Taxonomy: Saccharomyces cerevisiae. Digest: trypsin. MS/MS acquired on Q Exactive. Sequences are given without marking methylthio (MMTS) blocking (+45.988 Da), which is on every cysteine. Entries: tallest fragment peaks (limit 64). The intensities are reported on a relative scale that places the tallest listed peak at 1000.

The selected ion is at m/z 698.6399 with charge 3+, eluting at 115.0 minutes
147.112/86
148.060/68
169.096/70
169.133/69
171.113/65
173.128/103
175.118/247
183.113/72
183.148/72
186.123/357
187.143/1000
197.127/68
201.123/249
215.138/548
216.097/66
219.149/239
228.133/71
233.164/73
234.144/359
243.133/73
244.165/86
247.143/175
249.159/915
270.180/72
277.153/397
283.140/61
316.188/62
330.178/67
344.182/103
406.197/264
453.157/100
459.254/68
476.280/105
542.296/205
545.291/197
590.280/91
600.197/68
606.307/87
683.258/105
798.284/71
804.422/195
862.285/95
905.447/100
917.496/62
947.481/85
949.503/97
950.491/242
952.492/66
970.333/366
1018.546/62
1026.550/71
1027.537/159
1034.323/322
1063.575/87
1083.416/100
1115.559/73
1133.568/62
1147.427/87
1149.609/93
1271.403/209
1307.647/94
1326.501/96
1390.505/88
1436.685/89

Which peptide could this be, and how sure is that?
1. IYEIGKNELGDDFM(ox)CER (0.99)

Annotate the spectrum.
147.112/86 [?]
148.060/68 [?]
169.096/70 [?]
169.133/69 [?]
171.113/65 [?]
173.128/103 [?]
175.118/247 [y1]
183.113/72 [?]
183.148/72 [?]
186.123/357 [?]
187.143/1000 [?]
197.127/68 [?]
201.123/249 [?]
215.138/548 [?]
216.097/66 [?]
219.149/239 [?]
228.133/71 [?]
233.164/73 [?]
234.144/359 [?]
243.133/73 [?]
244.165/86 [?]
247.143/175 [?]
249.159/915 [a2]
270.180/72 [?]
277.153/397 [b2]
283.140/61 [?]
316.188/62 [?]
330.178/67 [?]
344.182/103 [?]
406.197/264 [b3]
453.157/100 [y3]
459.254/68 [?]
476.280/105 [?]
542.296/205 [?]
545.291/197 [?]
590.280/91 [?]
600.197/68 [y4]
606.307/87 [?]
683.258/105 [y5-CH4SO]
798.284/71 [y6-CH4SO]
804.422/195 [?]
862.285/95 [y6]
905.447/100 [?]
917.496/62 [?]
947.481/85 [b8]
949.503/97 [?]
950.491/242 [?]
952.492/66 [?]
970.333/366 [y8-CH4SO]
1018.546/62 [?]
1026.550/71 [?]
1027.537/159 [?]
1034.323/322 [?]
1063.575/87 [?]
1083.416/100 [y9-CH4SO]
1115.559/73 [?]
1133.568/62 [?]
1147.427/87 [y9]
1149.609/93 [?]
1271.403/209 [?]
1307.647/94 [?]
1326.501/96 [y11-CH4SO]
1390.505/88 [y11]
1436.685/89 [?]

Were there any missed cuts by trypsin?
Yes, 1: after K6.

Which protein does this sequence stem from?
Mitofusin FZO1 (FZO1, P38297), residues 598 to 614.

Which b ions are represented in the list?
b2, b3 and b8.